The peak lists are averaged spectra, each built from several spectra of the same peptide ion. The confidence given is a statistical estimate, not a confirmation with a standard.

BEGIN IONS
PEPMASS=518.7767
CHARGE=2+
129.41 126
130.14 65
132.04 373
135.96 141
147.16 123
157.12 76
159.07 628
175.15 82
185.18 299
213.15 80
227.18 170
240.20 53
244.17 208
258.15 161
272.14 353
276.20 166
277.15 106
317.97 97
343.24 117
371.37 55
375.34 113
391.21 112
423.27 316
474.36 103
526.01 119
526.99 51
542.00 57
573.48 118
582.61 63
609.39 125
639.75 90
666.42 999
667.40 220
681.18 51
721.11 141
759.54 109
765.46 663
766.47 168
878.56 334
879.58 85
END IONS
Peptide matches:
1. SALVGWFEK [very strong, 99%]
PTMs: none | Explained intensity: 55%
Peak labels: 130.14: y1-17, 147.16: y1, 244.17: a3, 258.15: y2-18, 272.14: b3, 276.20: y2, 343.24: a4, 371.37: b4, 423.27: y3, 609.39: y4, 666.42: y5, 667.40: y5+i, 765.46: y6, 766.47: y6+i, 878.56: y7, 879.58: y7+i

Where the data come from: Sample from Zea mays. Fragmented by HCD. Expect fragment mass errors of up to 0.5 m/z.